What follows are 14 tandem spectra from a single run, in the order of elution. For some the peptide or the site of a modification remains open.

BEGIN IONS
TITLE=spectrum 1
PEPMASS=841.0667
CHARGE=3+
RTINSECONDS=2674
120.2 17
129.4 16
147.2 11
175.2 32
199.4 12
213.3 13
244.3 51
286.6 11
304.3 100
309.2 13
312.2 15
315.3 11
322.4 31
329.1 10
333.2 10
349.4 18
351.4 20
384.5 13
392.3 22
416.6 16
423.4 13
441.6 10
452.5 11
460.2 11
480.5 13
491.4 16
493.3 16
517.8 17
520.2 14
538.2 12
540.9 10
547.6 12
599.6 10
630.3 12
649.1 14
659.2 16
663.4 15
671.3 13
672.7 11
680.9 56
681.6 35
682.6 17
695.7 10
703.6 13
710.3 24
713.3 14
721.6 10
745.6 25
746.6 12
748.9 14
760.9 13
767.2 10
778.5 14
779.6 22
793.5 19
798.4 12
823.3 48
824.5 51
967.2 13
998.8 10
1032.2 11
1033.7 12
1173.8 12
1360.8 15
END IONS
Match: SPGPGPGPGAGAGAEPGATGGSSHFISSR as its M+1 isotope
ID confidence: low
Ion assignments: 680.9 y14++ | 244.3 y2-H2O | 175.2 y1 | 745.6 y15++ | 779.6 y27+++ | 349.4 y3 | 517.8 y10++ | 120.2 imm(F) | 493.3 b6 | 1360.8 y14 | 649.1 b17-H2O++ | 1173.8 b28++

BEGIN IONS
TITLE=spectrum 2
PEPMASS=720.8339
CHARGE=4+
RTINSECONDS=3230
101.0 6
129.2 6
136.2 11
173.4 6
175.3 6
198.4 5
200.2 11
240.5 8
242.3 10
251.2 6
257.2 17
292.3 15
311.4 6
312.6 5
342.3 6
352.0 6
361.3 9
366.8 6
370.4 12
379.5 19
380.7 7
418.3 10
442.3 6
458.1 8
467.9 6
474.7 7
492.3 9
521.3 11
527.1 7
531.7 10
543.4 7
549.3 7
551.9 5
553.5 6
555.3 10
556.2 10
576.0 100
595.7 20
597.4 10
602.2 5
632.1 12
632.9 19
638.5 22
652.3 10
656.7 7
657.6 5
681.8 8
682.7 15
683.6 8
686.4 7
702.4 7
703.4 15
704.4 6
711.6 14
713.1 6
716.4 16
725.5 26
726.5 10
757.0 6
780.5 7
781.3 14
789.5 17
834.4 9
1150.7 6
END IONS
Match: IHQIGPGMVQ[+0.9840]QIQSVC[+57.0215]MEC[+57.0215]QGHGER
ID confidence: very low
Lower-ranked matches: IHQIGPGMVQQIQSVC[+57.0215]MEC[+57.0215]QGHGER as its M+1 isotope (very low); IHQIGPGMVQQ[+0.9840]IQSVC[+57.0215]MEC[+57.0215]QGHGER (very low)
Ion assignments (first sequence): 725.5 y12++ | 595.7 b11++ | 379.5 b3 | 789.5 y13++ | 703.4 b7 | 555.3 y5 | 652.3 b12++ | 834.4 b8 | 361.3 y3 or b3-H2O | 492.3 b4 | 681.8 y11++ | 549.3 b5 | 686.4 b7-NH3 | 780.5 y13-H2O++ | 380.7 b3 iso1 | 342.3 y6++ | 704.4 b7 iso1 | 175.3 y1 | 251.2 b2

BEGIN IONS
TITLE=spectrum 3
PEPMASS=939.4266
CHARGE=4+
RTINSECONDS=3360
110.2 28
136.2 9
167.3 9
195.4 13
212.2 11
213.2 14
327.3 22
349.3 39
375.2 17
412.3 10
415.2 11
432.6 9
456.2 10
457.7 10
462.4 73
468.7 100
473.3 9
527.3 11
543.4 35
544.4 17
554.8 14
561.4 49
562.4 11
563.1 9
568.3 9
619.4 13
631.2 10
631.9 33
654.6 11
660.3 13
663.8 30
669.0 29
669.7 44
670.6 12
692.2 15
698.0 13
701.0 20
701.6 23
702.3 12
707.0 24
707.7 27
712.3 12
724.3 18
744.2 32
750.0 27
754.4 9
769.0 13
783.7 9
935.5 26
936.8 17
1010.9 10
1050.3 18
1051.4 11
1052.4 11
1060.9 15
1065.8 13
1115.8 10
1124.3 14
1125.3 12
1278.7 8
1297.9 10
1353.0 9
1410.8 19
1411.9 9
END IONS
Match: HGGYQPSDEHKTDLN[+0.9840]PDNLQGGDDLDPNYVLSSR
ID confidence: very low
Lower-ranked matches: HGGYQPSDEHKTDLNPDN[+0.9840]LQGGDDLDPNYVLSSR (very low); HGGYQ[+0.9840]PSDEHKTDLNPDNLQGGDDLDPNYVLSSR (very low); HGGYQPSDEHKTDLNPDNLQ[+0.9840]GGDDLDPNYVLSSR (very low)
The site of the modification is ambiguous.
Ion assignments (first sequence): 468.7 y8++ | 462.4 y4 | 561.4 y5 | 669.7 b18+++ or b12++ | 349.3 y3 | 543.4 b5 | 631.9 b17+++ | 110.2 imm(H) | 935.5 y8 | 1410.8 b26++ | 724.3 y6 | 544.4 b5 iso1 | 1060.9 b19++ | 554.8 b10++ | 1065.8 b29+++ or y29-H2O+++ | 415.2 b4 | 562.4 y5 iso1 | 1115.8 b20-H2O++ | 754.4 y14++ | 783.7 b14++ | 136.2 imm(Y) | 1278.7 y11

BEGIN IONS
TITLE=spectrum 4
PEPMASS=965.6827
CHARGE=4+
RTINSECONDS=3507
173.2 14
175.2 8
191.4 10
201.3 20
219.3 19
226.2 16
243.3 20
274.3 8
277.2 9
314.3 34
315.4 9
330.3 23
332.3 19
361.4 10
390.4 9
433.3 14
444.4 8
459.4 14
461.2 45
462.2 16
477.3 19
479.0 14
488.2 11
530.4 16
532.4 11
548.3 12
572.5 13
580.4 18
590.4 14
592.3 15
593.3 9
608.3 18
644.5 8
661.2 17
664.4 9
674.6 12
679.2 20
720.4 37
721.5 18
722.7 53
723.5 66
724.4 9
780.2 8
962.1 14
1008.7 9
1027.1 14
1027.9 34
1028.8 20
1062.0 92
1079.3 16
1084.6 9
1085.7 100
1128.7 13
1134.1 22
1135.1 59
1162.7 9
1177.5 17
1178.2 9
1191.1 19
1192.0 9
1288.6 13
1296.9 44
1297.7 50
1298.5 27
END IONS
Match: MSLEFATGDSTQPNGGLSHTGTPKPPGVQ[+0.9840]MDQPC[+57.0215]C[+57.0215]R
ID confidence: very low
Lower-ranked matches: MSLEFATGDSTQPNGGLSHTGTPKPPGVQMDQ[+0.9840]PC[+57.0215]C[+57.0215]R (very low); MSLEFATGDSTQPN[+0.9840]GGLSHTGTPKPPGVQMDQPC[+57.0215]C[+57.0215]R (very low)
The site of the modification is ambiguous.
Ion assignments (first sequence): 723.5 y12++ | 1135.1 b23-H2O++ | 461.2 b4 | 1296.9 y24++ | 720.4 y5 | 1027.9 y29+++ | 314.3 b3-H2O | 1134.1 y20++ or y32+++ | 679.2 b6 | 1191.1 y22++ | 219.3 b2 | 332.3 b3 | 608.3 b5 | 580.4 a5 | 721.5 y5 iso1 | 462.2 b4 iso1 | 592.3 y4 | 433.3 a4 | 590.4 b5-H2O | 548.3 y8++ | 1008.7 y28+++ | 1162.7 y21++ | 175.2 y1 | 444.4 b4-NH3

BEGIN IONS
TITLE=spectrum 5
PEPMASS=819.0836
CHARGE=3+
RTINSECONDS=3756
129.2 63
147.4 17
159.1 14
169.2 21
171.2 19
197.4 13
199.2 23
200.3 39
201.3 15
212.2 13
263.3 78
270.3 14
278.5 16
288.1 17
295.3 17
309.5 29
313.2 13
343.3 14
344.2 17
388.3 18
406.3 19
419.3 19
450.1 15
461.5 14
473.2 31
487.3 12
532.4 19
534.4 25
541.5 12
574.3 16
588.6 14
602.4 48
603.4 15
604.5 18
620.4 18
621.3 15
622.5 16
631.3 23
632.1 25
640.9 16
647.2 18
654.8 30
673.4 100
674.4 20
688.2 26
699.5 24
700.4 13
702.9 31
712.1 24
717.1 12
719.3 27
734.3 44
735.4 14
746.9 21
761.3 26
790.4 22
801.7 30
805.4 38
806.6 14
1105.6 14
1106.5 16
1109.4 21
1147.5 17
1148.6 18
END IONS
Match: AKPVFEEPPNPTNVEASLQQMK as its M+1 isotope
ID confidence: moderate
Lower-ranked matches: AKPVFEEPPN[+0.9840]PTNVEASLQQMK (very low)
Deamidation and a 13C precursor both add about 1 Da.
Ion assignments (first sequence): 673.4 y12++ | 129.2 y1-H2O | 734.3 y6 | 200.3 b2 | 805.4 y7 | 801.7 b7 | 654.8 b12++ | 761.3 b14++ | 534.4 y4 | 406.3 y3 | 388.3 y3-H2O | 147.4 y1 | 1147.5 y10 | 450.1 b8++ | 806.6 y7 iso1 | 735.4 y6 iso1

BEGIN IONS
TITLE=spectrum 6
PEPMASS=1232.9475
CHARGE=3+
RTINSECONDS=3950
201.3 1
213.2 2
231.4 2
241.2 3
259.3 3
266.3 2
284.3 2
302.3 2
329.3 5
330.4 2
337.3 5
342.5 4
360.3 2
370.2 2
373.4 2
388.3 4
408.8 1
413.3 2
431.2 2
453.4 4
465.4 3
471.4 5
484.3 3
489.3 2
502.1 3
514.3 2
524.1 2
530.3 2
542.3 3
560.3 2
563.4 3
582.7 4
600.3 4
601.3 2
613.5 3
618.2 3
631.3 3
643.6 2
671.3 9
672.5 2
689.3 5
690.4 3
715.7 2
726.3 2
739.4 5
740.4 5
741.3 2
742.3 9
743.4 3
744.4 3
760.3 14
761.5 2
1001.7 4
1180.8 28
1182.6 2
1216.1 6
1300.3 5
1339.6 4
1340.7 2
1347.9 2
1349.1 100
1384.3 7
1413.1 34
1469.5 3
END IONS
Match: no confident match

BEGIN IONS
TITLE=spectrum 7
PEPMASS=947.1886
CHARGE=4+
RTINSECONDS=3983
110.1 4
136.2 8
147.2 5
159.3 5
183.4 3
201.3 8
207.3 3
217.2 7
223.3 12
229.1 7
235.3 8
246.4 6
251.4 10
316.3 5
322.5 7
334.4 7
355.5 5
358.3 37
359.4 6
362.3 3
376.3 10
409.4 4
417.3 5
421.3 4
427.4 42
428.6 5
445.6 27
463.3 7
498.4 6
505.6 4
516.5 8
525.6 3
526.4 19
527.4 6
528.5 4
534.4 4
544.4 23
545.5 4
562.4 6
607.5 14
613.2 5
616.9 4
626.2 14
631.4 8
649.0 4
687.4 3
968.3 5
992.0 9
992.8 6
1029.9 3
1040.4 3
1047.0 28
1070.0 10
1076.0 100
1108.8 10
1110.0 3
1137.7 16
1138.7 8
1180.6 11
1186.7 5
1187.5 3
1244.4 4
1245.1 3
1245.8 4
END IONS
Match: EVM[+15.9949]SVSYASTNLEWLHGC[+57.0215]PPPYHTFEEPTYVK as its M+1 isotope
ID confidence: moderate
Lower-ranked matches: EVM[+15.9949]SVSYASTN[+0.9840]LEWLHGC[+57.0215]PPPYHTFEEPTYVK (very low)
Deamidation and a 13C precursor both add about 1 Da.
Ion assignments (first sequence): 358.3 b3-H2O | 544.4 b5-H2O | 626.2 y10++ | 607.5 y5 | 1180.6 y30-H2O+++ or b30+++ | 376.3 b3 | 992.0 y25+++ | 136.2 imm(Y) | 201.3 a2 | 631.4 b6-H2O | 463.3 b4 | 229.1 b2 | 359.4 b3-H2O iso1 | 246.4 y2 | 562.4 b5 | 159.3 imm(W) | 147.2 y1 | 1244.4 y20++ | 409.4 y3 | 545.5 b5-H2O iso1 | 110.1 imm(H)

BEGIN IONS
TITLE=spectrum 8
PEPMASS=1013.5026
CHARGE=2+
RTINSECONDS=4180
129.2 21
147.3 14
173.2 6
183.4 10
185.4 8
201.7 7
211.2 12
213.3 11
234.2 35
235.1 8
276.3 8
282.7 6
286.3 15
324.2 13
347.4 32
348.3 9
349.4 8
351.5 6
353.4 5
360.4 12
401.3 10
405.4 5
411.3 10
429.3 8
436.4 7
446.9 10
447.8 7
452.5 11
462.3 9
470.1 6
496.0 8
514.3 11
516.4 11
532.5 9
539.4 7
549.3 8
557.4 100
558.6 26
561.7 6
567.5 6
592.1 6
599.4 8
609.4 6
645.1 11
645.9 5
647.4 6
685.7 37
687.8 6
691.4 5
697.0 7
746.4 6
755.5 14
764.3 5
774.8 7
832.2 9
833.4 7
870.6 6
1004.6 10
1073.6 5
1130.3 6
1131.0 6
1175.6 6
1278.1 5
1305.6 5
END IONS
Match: DGIDDESYGQIFKPIISK as its M+1 isotope
ID confidence: moderate
Lower-ranked matches: DGIDDESYGQ[+0.9840]IFKPIISK (very low)
Deamidation and a 13C precursor both add about 1 Da.
Ion assignments (first sequence): 557.4 y5 | 685.7 y6 | 234.2 y2 | 347.4 y3 | 558.6 y5 iso1 | 129.2 y1-H2O | 286.3 b3 | 755.5 y13++ | 147.3 y1 | 516.4 b5 | 401.3 b4 | 539.4 y5-H2O | 173.2 b2 | 1131.0 y10 | 870.6 y15++ | 1175.6 b11-H2O

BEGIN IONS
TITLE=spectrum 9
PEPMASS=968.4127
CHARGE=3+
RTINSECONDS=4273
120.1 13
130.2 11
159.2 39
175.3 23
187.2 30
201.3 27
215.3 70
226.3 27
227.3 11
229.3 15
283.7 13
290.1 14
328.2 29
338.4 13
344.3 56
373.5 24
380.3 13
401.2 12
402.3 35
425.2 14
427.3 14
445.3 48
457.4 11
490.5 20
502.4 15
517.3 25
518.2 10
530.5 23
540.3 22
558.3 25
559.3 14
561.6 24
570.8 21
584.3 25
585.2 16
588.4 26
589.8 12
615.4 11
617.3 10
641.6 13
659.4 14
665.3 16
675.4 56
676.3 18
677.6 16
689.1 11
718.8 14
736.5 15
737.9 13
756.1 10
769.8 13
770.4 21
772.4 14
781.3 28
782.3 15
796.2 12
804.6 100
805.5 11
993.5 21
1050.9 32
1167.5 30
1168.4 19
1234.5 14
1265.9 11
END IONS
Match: ANHGPGMAMNWPQFEDEEWSADLNR as its M+1 isotope
ID confidence: low
Lower-ranked matches: ANHGPGMAMNWPQ[+0.9840]FEDEEWSADLNR (very low); ANHGPGMAMN[+0.9840]WPQFEDEEWSADLNR (very low)
Ion assignments (first sequence): 675.4 y6 | 159.2 imm(W) | 402.3 y3 | 1167.5 b11 | 588.4 y5 | 517.3 y4 | 584.3 b11++ | 175.3 y1 | 770.4 b14++ | 1168.4 b11 iso1 | 676.3 y6 iso1 | 665.3 b7 | 736.5 b8 | 1234.5 y10 | 120.1 imm(F) | 338.4 y6++ | 380.3 b4 | 518.2 y4 iso1 | 756.1 y12++

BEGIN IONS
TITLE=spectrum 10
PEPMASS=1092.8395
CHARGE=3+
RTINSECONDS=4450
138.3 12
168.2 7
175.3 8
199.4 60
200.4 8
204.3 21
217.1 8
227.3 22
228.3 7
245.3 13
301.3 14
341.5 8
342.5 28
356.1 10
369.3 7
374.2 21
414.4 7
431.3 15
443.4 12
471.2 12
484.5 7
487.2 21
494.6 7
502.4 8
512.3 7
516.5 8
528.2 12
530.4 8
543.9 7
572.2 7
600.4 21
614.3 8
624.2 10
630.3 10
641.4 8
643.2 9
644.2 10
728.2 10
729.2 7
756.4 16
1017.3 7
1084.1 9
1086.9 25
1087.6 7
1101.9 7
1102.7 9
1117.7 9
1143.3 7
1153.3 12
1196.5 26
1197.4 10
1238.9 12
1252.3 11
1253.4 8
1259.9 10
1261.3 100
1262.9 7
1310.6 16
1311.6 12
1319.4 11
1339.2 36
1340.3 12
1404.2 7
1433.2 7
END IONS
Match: IIDEEGVESINDMFHEN[+0.9840]AMLQTENNNLR
ID confidence: very low
Lower-ranked matches: IIDEEGVESINDMFHENAMLQ[+0.9840]TENNNLR (very low); IIDEEGVESIN[+0.9840]DMFHENAMLQTENNNLR (very low); IIDEEGVESINDMFHENAMLQTEN[+0.9840]NNLR (very low)
The site of the modification is ambiguous.
Ion assignments (first sequence): 1261.3 y21++ | 199.4 a2 | 1339.2 y23++ | 342.5 b3 | 1196.5 y20++ | 1086.9 parent-H2O+++ | 227.3 b2 | 600.4 b5 | 1310.6 y22++ | 756.4 b7 | 471.2 b4 | 1153.3 y19++ | 443.4 a4 or b8++ | 1252.3 y21-H2O++ | 630.3 y5 | 1259.9 b22++ | 516.5 y4 | 175.3 y1 | 1101.9 y9

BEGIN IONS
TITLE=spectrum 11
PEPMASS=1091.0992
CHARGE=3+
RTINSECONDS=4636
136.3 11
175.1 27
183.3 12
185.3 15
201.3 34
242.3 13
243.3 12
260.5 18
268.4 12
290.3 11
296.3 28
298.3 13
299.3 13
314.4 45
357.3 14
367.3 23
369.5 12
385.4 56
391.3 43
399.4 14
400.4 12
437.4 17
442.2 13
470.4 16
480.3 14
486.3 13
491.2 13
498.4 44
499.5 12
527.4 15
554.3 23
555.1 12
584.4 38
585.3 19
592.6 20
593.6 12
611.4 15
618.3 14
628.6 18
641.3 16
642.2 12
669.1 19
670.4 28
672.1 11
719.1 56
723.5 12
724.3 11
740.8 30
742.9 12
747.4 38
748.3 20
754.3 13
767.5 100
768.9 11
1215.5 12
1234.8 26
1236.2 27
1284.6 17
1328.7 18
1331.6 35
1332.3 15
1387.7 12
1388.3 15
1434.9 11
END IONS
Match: DC[+57.0215]NTHDSLLQVC[+57.0215]DDYSLEDNEYFFDR as its M+1 isotope
ID confidence: low
Lower-ranked matches: DC[+57.0215]NTHDSLLQ[+0.9840]VC[+57.0215]DDYSLEDNEYFFDR (very low); DC[+57.0215]NTHDSLLQVC[+57.0215]DDYSLEDN[+0.9840]EYFFDR (very low)
Ion assignments (first sequence): 584.4 y4 | 747.4 y5 | 175.1 y1 | 1234.8 y9 | 748.3 y5 iso1 | 585.3 y4 iso1 | 437.4 y3 | 491.2 b4 | 1434.9 y11 | 136.3 imm(Y) | 290.3 y2

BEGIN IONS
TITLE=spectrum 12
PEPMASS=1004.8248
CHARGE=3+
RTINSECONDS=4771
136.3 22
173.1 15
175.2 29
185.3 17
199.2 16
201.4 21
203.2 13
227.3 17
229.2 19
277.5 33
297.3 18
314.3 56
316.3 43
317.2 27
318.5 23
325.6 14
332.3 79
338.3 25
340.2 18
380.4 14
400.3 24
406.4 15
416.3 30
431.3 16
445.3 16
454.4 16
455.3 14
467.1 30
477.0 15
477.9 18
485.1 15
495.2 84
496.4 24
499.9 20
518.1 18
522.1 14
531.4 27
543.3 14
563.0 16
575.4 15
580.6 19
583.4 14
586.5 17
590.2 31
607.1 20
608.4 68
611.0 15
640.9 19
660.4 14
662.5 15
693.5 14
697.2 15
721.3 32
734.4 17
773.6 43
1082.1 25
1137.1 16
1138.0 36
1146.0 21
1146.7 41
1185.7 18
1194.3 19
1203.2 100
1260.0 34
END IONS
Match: DSEYLLQENEPNLSLDQ[+0.9840]HLLEDLQR
ID confidence: very low
Lower-ranked matches: DSEYLLQENEPNLSLDQHLLEDLQR as its M+1 isotope (very low); DSEYLLQ[+0.9840]ENEPNLSLDQHLLEDLQR (very low); DSEYLLQENEPN[+0.9840]LSLDQHLLEDLQR (very low)
Ion assignments (first sequence): 1203.2 y20++ | 495.2 b4 | 332.3 b3 | 608.4 b5 | 773.6 y6 or b13++ | 1146.7 y19++ | 1260.0 y21++ | 721.3 b6 | 416.3 y3 | 175.2 y1 | 531.4 y4 | 496.4 b4 iso1 | 136.3 imm(Y) | 734.4 y12++ | 660.4 y5 | 693.5 a6 | 203.2 b2

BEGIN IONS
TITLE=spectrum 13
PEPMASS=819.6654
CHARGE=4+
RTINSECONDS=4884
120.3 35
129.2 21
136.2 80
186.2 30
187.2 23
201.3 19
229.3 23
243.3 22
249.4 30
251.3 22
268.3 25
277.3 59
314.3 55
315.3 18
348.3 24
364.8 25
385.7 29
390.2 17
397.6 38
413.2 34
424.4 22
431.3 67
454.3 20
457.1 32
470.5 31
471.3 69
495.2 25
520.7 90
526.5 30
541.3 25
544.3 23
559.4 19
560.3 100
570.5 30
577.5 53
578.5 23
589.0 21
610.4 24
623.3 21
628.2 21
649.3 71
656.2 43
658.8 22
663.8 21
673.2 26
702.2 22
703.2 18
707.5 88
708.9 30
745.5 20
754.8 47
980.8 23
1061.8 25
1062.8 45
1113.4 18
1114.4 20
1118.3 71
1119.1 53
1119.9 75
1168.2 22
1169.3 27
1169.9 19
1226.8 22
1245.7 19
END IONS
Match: VSVEQIANVVLYSSDYYVKPVASEETQEK as its M+1 isotope
ID confidence: low
Lower-ranked matches: VSVEQ[+0.9840]IANVVLYSSDYYVKPVASEETQEK (very low); VSVEQIAN[+0.9840]VVLYSSDYYVKPVASEETQEK (very low)
Ion assignments (first sequence): 136.2 imm(Y) | 656.2 b6 | 673.2 y12++ | 268.3 b3-H2O | 980.8 y17++ | 1168.2 y20++ | 623.3 y11++ | 745.5 b14++ | 559.4 y10++ | 1245.7 y11

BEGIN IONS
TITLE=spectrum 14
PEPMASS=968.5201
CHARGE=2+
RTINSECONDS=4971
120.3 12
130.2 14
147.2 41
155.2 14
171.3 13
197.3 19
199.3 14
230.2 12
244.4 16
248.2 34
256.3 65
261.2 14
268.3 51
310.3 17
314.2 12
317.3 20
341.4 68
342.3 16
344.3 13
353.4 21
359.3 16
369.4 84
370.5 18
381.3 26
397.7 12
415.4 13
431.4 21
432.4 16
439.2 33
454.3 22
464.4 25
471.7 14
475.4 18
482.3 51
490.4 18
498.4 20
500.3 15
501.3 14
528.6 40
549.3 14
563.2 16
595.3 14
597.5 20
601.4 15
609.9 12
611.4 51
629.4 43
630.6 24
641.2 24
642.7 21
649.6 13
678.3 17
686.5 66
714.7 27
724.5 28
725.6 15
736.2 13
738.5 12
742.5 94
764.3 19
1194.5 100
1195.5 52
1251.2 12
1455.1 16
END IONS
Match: TPGIIFIPGYLSNMN[+0.9840]GIK
ID confidence: moderate
Ion assignments: 1194.5 y11 | 742.5 b7 | 369.4 b4 | 256.3 b3 | 1195.5 y11 iso1 | 611.4 b6-H2O | 482.3 b5 | 629.4 b6 | 147.2 y1 | 724.5 b7-H2O | 464.4 b5-H2O | 454.3 a5 | 317.3 y3 | 764.3 y7 | 370.5 b4 iso1 | 563.2 y5 | 601.4 a6 | 725.6 b7-H2O iso1 | 130.2 y1-NH3 | 199.3 b2 | 549.3 y10++ | 171.3 a2 | 120.3 imm(F)

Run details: The sample analysed here came from Mus musculus. Conditions of this sample: material: retina; genotype: RhoP23H/WT heterozygous; health: retinitis pigmentosa model (autosomal dominant). Enzyme used for proteolysis: trypsin. Spectra were acquired by HCD fragmentation; the instrument was Orbitrap Fusion Lumos. Expect fragment mass errors of up to 0.5 m/z.